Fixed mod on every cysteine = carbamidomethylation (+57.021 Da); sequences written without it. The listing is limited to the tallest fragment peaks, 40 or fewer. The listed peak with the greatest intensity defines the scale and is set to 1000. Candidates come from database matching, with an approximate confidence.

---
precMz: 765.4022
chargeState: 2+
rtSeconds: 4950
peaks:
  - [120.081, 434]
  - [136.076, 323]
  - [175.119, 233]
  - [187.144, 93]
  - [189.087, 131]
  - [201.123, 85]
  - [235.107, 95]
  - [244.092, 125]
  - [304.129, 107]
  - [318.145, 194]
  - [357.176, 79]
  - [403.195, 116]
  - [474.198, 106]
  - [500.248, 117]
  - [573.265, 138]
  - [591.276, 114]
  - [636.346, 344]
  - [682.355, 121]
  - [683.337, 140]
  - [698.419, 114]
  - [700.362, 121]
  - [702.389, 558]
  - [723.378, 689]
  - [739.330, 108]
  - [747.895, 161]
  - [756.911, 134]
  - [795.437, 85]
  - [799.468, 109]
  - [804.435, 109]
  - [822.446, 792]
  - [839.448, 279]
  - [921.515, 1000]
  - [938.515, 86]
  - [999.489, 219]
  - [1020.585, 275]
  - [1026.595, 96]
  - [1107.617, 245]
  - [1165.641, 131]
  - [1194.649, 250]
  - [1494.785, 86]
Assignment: TSFSSVVVSGAAYVR
Estimated confidence: firm
Modifications: none
Calculated mass: 1528.7886 Da
Mass error: +0.8 ppm
Explained intensity: 60%
Cleavages seen: 9 of 14
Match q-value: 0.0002
Order taken from the database: T1-S2, G10-V14
Matched peaks: imm. F at 120.081, imm. Y at 136.076, y1 at 175.119, b2 at 189.087, int SF at 235.107, b3-H2O at 318.145, b6-H2O at 591.276, y6 at 636.346, y7 at 723.378, y8-H2O at 804.435, y8 at 822.446, y9 at 921.515, y10 at 1020.585, y11 at 1107.617, y12 at 1194.649

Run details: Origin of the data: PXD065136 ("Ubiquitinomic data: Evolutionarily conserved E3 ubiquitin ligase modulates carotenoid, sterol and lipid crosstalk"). This sample is of Phaffia rhodozyma origin. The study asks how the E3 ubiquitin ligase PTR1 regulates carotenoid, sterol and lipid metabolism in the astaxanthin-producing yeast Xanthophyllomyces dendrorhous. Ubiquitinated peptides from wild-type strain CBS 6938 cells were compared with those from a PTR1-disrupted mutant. Recorded for this sample: strain: CBS 6938; material: cells; time: 12 h culture; extract: K-ε-GG ubiquitin remnant peptide enrichment. The digestion used trypsin. Measured on Q Exactive HF-X (HCD).